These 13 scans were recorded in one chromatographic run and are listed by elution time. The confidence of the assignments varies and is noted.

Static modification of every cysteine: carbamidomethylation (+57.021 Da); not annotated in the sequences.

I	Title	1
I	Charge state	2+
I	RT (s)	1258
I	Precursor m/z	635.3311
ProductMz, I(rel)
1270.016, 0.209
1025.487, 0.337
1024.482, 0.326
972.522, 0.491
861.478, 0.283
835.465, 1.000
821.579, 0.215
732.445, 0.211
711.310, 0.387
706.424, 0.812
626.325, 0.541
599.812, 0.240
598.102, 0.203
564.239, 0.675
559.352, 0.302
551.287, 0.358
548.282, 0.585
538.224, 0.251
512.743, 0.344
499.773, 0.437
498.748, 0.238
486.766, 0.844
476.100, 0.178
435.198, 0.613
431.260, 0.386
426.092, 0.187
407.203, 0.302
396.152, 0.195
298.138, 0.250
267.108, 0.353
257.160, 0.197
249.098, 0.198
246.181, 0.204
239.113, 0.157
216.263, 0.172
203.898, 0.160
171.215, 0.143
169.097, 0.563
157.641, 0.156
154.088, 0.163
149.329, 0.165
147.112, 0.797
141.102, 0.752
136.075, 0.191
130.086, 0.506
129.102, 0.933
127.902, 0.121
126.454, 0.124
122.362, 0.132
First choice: (+26)-AAEHEFKGGAVK
Assignment confidence: 85%
Calculated monoisotopic mass: 1268.6513 Da
Observed mass: 1268.648 Da
Residues whose order the peaks leave open: A1-A2, G8-A10
Identified fragments: y1-H2O = 129.102, y1-NH3 = 130.086, a2 = 141.102, y1 = 147.112, b2 = 169.097, int EH-CO = 239.113, y2 = 246.181, int EH-H2O = 249.098, int EH = 267.108, b3 = 298.138, int EHE = 396.152, a4 = 407.203, y5 = 431.260, b4 = 435.198, y9++ = 486.766, b10++ = 512.743, y10++ = 551.287, y6 = 559.352, b5 = 564.239, prec-H2O++ = 626.325, y7 = 706.424, b6 = 711.310, y8 = 835.465, y9 = 972.522, b10 = 1024.482, b10 M+1 = 1025.487

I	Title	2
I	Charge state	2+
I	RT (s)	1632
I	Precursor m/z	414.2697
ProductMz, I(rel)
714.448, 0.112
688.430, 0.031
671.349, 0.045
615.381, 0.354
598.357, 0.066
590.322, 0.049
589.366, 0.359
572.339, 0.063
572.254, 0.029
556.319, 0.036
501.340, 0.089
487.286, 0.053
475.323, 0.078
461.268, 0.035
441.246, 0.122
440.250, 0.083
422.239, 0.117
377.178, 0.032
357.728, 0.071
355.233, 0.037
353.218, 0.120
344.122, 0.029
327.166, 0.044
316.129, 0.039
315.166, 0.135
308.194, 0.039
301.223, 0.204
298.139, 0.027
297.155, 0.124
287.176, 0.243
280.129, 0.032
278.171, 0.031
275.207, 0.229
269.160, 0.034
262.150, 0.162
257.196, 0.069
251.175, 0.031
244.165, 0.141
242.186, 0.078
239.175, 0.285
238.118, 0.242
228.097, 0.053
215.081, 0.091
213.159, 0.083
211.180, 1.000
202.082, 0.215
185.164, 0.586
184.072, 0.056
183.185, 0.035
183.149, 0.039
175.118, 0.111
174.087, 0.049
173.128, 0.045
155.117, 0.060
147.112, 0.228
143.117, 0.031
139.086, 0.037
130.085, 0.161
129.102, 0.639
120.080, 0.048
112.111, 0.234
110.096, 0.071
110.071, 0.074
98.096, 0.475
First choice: unassigned
Observed mass: 826.525 Da

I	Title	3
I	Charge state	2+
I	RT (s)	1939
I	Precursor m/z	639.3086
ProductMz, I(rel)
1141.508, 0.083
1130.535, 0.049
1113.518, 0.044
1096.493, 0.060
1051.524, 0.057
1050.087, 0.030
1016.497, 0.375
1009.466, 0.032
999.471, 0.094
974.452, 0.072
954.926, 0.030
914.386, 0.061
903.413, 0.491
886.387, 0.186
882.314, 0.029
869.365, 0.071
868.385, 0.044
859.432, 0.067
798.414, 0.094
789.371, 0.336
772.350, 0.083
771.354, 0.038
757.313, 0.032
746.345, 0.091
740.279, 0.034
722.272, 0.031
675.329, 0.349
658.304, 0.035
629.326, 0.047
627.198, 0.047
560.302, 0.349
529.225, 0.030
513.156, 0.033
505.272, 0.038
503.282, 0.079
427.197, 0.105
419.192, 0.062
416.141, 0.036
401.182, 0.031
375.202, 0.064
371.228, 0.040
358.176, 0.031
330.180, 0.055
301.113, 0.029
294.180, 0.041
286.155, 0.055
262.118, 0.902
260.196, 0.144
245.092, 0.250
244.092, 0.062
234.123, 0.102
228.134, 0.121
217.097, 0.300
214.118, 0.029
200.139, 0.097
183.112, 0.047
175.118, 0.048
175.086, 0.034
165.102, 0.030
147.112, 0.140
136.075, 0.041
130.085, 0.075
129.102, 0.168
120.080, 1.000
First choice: FNLNNN(deam)GNELK
Assignment confidence: 99%
Calculated monoisotopic mass: 1276.6048 Da
Observed mass: 1276.603 Da
Residues whose order the peaks leave open: N8-E9
Identified fragments: immonium F = 120.080, y1-H2O = 129.102, y1-NH3 = 130.085, y1 = 147.112, int NL-CO = 200.139, int NL = 228.134, a2 = 234.123, int NE = 244.092, b2-NH3 = 245.092, y2 = 260.196, b2 = 262.118, int GNE = 301.113, b3-NH3 = 358.176, y3-H2O = 371.228, b3 = 375.202, int N(deam)GNE = 416.141, y4 = 503.282, y5 = 560.302, y6-NH3 = 658.304, y6 = 675.329, y7-H2O = 771.354, y7-NH3 = 772.350, y7 = 789.371, y8-NH3 = 886.387, y8 = 903.413, y9-NH3 = 999.471, y9 = 1016.497, y10 = 1130.535

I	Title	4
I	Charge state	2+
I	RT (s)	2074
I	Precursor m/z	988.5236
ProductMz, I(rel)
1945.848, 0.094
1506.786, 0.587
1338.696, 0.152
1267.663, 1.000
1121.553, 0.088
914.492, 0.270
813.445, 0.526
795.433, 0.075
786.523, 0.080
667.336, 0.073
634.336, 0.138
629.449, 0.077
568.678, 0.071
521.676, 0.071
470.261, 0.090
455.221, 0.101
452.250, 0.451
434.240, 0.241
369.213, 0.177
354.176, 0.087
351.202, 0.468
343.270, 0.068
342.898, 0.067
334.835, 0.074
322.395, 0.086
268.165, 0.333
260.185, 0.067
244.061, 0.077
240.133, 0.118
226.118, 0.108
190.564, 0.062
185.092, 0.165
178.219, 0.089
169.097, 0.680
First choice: (+26)-AAVTTPAAPQQTPAQLAADK
Assignment confidence: 40%
Observed mass: 1975.033 Da
Identified fragments: b2 = 169.097, int PQ = 226.118, int PAA = 240.133, b3 = 268.165, b4-H2O = 351.202, int PQQ = 354.176, b4 = 369.213, b5-H2O = 452.250, int PQQT = 455.221, b5 = 470.261, y12++ = 634.336, y8-H2O = 795.433, y8 = 813.445, y9 = 914.492, y12 = 1267.663, y13 = 1338.696, y15 = 1506.786

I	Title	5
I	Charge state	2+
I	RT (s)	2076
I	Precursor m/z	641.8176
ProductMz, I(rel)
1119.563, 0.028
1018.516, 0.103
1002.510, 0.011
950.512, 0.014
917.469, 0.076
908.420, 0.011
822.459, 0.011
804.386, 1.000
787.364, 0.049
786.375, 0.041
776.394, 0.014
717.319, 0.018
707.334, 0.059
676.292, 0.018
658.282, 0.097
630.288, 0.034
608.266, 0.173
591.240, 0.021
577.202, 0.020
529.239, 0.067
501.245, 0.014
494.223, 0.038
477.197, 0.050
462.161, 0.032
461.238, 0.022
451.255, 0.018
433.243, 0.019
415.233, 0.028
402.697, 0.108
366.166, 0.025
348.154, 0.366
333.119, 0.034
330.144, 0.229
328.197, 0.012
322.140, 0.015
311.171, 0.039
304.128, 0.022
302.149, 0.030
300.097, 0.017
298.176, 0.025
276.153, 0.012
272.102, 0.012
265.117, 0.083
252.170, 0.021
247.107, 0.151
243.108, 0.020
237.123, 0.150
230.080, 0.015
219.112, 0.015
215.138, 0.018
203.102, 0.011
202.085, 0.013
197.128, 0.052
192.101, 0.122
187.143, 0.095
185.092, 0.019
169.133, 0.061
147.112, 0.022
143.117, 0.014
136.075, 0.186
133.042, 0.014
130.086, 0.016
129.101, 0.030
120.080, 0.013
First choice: YTTIPVNW(diox)EK
Assignment confidence: 90%
Calculated monoisotopic mass: 1281.6241 Da
Observed mass: 1281.621 Da
Residues whose order the peaks leave open: none
Identified fragments: y1-H2O = 129.101, y1-NH3 = 130.086, immonium Y = 136.075, y1 = 147.112, int PV-CO = 169.133, int TT-H2O = 185.092, int TI-CO = 187.143, int PV = 197.128, int TT = 203.102, int TI = 215.138, a2 = 237.123, b2-H2O = 247.107, b2 = 265.117, y2 = 276.153, int PVN = 311.171, int NW(diox) = 333.119, b3-H2O = 348.154, b3 = 366.166, y6++ = 402.697, b4-H2O = 461.238, int NW(diox)E = 462.161, y3-NH3 = 477.197, y3 = 494.223, y8-NH3++ = 501.245, int PVNW(diox) = 529.239, y4-NH3 = 591.240, y4 = 608.266, int PVNW(diox)E = 658.282, y5 = 707.334, y6-H2O = 786.375, y6-NH3 = 787.364, y6 = 804.386, y7 = 917.469, y8 = 1018.516, y9 = 1119.563

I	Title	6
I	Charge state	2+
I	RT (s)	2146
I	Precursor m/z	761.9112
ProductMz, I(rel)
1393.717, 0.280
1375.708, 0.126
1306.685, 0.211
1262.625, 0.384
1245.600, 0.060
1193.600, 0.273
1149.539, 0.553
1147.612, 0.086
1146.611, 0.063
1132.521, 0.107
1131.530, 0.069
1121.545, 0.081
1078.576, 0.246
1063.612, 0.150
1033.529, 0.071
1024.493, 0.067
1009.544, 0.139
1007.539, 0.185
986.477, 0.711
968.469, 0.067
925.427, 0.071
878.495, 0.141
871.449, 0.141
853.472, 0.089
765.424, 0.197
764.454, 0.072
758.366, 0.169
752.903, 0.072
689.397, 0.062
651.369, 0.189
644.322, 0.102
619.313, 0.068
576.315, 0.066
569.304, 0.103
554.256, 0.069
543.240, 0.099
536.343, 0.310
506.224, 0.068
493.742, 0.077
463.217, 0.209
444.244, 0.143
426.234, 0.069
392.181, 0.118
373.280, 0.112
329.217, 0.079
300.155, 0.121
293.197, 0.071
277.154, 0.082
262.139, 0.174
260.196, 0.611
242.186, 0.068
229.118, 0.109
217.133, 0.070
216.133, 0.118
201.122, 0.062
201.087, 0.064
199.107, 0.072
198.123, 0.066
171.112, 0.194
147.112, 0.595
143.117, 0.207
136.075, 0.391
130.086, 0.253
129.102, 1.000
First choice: KSLDAENIDYIIK as its M+1 isotope
Assignment confidence: 99%
Calculated monoisotopic mass: 1520.8086 Da
Observed mass: 1521.808 Da (M+1 peak)
Residues whose order the peaks leave open: none
Identified fragments: y1-H2O = 129.102, y1-NH3 = 130.086, immonium Y = 136.075, y1 = 147.112, b2-H2O = 198.123, b2-NH3 = 199.107, int AE = 201.087, int SL = 201.122, b2 = 216.133, int LD = 229.118, y2-H2O = 242.186, y2 = 260.196, int YI = 277.154, int LDA = 300.155, b3 = 329.217, y3 = 373.280, int IDY = 392.181, b4-H2O = 426.234, b4 = 444.244, b9++ = 493.742, int NIDY = 506.224, y4 = 536.343, b6 = 644.322, y5 = 651.369, prec-NH3++ = 752.903, b7 = 758.366, y6 = 764.454, b8 = 871.449, y7 = 878.495, b9-H2O = 968.469, b9 = 986.477, y8 = 1007.539, y9 = 1078.576, a10 = 1121.545, b10-H2O = 1131.530, b10-NH3 = 1132.521, b10 = 1149.539, y10 = 1193.600, b11-NH3 = 1245.600, b11 = 1262.625, y11 = 1306.685, b12 = 1375.708, y12 = 1393.717

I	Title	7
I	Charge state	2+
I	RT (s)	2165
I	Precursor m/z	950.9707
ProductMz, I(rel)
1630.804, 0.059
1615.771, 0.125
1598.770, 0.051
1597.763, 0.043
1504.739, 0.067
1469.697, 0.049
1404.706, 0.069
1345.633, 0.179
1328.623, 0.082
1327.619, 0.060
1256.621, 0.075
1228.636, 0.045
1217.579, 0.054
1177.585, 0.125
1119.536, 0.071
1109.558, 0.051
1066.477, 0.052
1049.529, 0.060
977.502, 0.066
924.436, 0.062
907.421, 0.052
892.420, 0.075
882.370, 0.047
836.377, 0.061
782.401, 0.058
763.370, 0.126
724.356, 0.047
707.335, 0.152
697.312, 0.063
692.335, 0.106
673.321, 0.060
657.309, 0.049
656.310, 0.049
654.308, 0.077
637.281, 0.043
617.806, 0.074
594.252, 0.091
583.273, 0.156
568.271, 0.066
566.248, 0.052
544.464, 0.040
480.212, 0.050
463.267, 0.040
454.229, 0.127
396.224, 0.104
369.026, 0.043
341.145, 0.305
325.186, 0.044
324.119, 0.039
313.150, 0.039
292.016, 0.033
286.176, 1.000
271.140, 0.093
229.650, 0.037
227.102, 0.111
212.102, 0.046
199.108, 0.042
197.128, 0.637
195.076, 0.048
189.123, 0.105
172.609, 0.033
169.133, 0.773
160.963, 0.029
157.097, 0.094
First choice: GVNPENLEAKGFGSSQPVA
Assignment confidence: 99%
Calculated monoisotopic mass: 1899.9327 Da
Observed mass: 1899.927 Da
Residues whose order the peaks leave open: G1-V2, P4-E5, N6-L7, E8-A9, K10-G11, G13-Q16, V18-A19
Identified fragments: b2 = 157.097, y2 = 189.123, b3 = 271.140, y3 = 286.176, int SQP = 313.150, int QPV = 325.186, int NPE = 341.145, y4-H2O = 396.224, int PENL = 454.229, b5-NH3 = 480.212, int PENLE = 583.273, b6-NH3 = 594.252, int PENLEA = 654.308, b14-NH3++ = 692.335, b7-NH3 = 707.335, b7 = 724.356, b8-NH3 = 836.377, b9-NH3 = 907.421, b9 = 924.436, y10 = 977.502, b11 = 1109.558, y12 = 1177.585, a12 = 1228.636, b12 = 1256.621, y14 = 1404.706, b15-H2O = 1469.697, b16-H2O = 1597.763, b16-H2O M+1 = 1598.770, b16 = 1615.771, y16 = 1630.804

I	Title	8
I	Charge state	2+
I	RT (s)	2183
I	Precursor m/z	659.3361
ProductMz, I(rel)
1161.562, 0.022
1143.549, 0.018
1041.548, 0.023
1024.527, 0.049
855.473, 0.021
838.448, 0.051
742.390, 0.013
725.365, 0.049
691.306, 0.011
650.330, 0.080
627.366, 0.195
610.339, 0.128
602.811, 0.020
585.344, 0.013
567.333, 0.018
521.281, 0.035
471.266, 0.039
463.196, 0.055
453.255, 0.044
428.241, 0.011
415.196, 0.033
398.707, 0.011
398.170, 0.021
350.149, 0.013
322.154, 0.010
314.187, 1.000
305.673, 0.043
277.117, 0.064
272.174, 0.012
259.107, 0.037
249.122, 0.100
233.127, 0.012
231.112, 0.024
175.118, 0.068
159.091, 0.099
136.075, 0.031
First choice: (ac)-AYWLDPAQRR
Assignment confidence: 85%
Calculated monoisotopic mass: 1316.6626 Da
Observed mass: 1316.658 Da
Residues whose order the peaks leave open: P6-R9
Identified fragments: immonium Y = 136.075, immonium W = 159.091, y1 = 175.118, a2 = 249.122, b2-H2O = 259.107, b2 = 277.117, y5-NH3++ = 305.673, y5++ = 314.187, int YW-CO = 322.154, int YW = 350.149, int WLD = 415.196, y7++ = 428.241, int PAQR = 453.255, b3 = 463.196, y8++ = 521.281, y9++ = 602.811, y5-NH3 = 610.339, y5 = 627.366, prec-H2O++ = 650.330, b5 = 691.306, y6-NH3 = 725.365, y6 = 742.390, y7-NH3 = 838.448, y7 = 855.473, y8-NH3 = 1024.527, y8 = 1041.548, b9 = 1143.549

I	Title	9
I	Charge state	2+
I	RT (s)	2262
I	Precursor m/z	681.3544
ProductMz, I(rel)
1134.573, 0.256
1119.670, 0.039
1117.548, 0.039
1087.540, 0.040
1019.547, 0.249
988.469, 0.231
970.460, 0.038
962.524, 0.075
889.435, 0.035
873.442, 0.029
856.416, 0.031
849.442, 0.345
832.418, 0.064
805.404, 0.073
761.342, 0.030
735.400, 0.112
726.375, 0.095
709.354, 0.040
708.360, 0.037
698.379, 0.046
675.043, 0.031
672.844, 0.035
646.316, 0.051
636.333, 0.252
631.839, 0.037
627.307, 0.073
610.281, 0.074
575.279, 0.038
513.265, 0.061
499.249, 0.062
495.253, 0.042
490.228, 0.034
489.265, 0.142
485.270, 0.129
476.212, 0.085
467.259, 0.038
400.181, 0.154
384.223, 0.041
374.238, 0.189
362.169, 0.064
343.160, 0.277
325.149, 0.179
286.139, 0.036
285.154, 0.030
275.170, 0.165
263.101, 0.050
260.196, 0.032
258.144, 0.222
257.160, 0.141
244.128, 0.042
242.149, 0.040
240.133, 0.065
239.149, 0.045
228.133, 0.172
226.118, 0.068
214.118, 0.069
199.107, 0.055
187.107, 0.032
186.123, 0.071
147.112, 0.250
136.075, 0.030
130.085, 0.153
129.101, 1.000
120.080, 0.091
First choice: (ac)-GKDGINVFDVQK
Assignment confidence: 85%
Calculated monoisotopic mass: 1360.6987 Da
Observed mass: 1360.694 Da
Residues whose order the peaks leave open: none
Identified fragments: immonium F = 120.080, y1-H2O = 129.101, y1-NH3 = 130.085, y1 = 147.112, int NV-CO = 186.123, int NV = 214.118, b2 = 228.133, int KD = 244.128, y2-H2O = 257.160, y2-NH3 = 258.144, int FD = 263.101, y2 = 275.170, int GIN = 285.154, int DGI = 286.139, b3-H2O = 325.149, b3 = 343.160, int VFD = 362.169, y3 = 374.238, int GINV = 384.223, b4 = 400.181, int NVFD = 476.212, a5 = 485.270, y4 = 489.265, int FDVQ = 490.228, b5-H2O = 495.253, b5 = 513.265, b6-NH3 = 610.281, b6 = 627.307, y11++ = 631.839, y5 = 636.333, prec-NH3++ = 672.844, a7 = 698.379, b7-H2O = 708.360, b7-NH3 = 709.354, b7 = 726.375, y6 = 735.400, y7-NH3 = 832.418, y7 = 849.442, b8-NH3 = 856.416, b8 = 873.442, y8 = 962.524, b9-H2O = 970.460, b9 = 988.469, y9 = 1019.547, b10 = 1087.540, y10-NH3 = 1117.548, y10 = 1134.573

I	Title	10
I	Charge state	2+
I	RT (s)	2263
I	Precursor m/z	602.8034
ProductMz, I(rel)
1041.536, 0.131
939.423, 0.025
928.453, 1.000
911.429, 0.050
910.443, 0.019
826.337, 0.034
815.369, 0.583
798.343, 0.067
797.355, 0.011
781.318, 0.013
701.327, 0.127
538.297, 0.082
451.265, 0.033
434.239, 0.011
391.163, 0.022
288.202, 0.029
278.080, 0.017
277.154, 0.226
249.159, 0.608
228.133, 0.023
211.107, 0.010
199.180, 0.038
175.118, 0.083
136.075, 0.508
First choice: YLLNM(diox)SYLR
Assignment confidence: 90%
Calculated monoisotopic mass: 1203.5958 Da
Observed mass: 1203.592 Da
Residues whose order the peaks leave open: none
Identified fragments: immonium Y = 136.075, y1 = 175.118, int LN = 228.133, a2 = 249.159, b2 = 277.154, int NM(diox) = 278.080, y2 = 288.202, int LNM(diox) = 391.163, y3-NH3 = 434.239, y3 = 451.265, y4 = 538.297, y5 = 701.327, y6-H2O = 797.355, y6-NH3 = 798.343, y6 = 815.369, y7-H2O = 910.443, y7-NH3 = 911.429, y7 = 928.453, y8 = 1041.536

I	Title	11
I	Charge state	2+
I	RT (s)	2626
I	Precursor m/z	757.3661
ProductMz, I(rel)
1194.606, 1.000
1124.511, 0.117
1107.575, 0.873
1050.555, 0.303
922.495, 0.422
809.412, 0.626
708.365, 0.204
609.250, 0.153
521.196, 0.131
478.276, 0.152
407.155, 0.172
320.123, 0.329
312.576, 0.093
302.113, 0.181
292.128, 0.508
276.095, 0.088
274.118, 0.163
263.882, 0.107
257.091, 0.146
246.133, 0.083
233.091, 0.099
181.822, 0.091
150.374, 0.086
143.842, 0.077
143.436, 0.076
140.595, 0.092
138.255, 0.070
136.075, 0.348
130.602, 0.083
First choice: (ac)-NYSGGAITTEFGVR
Assignment confidence: 85%
Calculated monoisotopic mass: 1512.7209 Da
Observed mass: 1512.718 Da
Residues whose order the peaks leave open: N1-Y2, T9-E10, F11-R14
Identified fragments: immonium Y = 136.075, a2 = 292.128, b2-H2O = 302.113, b2 = 320.123, b3 = 407.155, y4 = 478.276, b5 = 521.196, y6 = 708.365, y7 = 809.412, y8 = 922.495, y10 = 1050.555, y11 = 1107.575, y12 = 1194.606

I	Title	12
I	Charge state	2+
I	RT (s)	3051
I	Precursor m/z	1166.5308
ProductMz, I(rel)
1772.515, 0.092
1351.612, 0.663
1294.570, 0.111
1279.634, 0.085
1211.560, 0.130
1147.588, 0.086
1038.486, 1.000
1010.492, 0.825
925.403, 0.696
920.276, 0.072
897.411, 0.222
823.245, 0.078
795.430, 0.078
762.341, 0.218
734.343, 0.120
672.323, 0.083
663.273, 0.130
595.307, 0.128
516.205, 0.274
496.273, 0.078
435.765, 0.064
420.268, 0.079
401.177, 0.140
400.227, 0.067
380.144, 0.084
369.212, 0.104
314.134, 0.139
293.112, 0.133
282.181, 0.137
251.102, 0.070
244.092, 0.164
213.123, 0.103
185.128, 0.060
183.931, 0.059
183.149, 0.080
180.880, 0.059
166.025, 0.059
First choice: REDDFVYLPTDPLASTSYEN
Assignment confidence: 90%
Calculated monoisotopic mass: 2331.0543 Da
Observed mass: 2331.047 Da
Residues whose order the peaks leave open: R1-D3, P9-D11, P12-N20
Identified fragments: int LA = 185.128, y2-H2O = 244.092, int SY = 251.102, int PLA = 282.181, int YE = 293.112, int PTD = 314.134, int PLAS = 369.212, int SYE = 380.144, b3 = 401.177, b4 = 516.205, int PTDPLA = 595.307, b5 = 663.273, a6 = 734.343, b6 = 762.341, a7 = 897.411, b7 = 925.403, a8 = 1010.492, b8 = 1038.486, y12 = 1294.570, b11 = 1351.612

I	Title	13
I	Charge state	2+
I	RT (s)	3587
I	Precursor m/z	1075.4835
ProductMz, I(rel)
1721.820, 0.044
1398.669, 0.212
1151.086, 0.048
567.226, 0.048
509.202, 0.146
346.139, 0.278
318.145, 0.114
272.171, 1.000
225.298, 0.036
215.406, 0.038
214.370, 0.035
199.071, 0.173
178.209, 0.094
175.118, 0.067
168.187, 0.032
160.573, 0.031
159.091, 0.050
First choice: (+26)-DGFYGWPYSYFGSIPDPR
Assignment confidence: 40%
Observed mass: 2148.952 Da
Identified fragments: immonium W = 159.091, y1 = 175.118, b2 = 199.071, y2 = 272.171, a3 = 318.145, b3 = 346.139, b4 = 509.202, y12 = 1398.669

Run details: Source species: Flavobacterium johnsoniae UW101. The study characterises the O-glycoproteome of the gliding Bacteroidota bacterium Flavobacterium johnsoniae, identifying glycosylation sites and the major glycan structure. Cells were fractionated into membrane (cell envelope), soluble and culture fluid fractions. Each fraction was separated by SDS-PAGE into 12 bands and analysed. Proteolysis was carried out with trypsin. What were the spectra measured on? Orbitrap Fusion Lumos.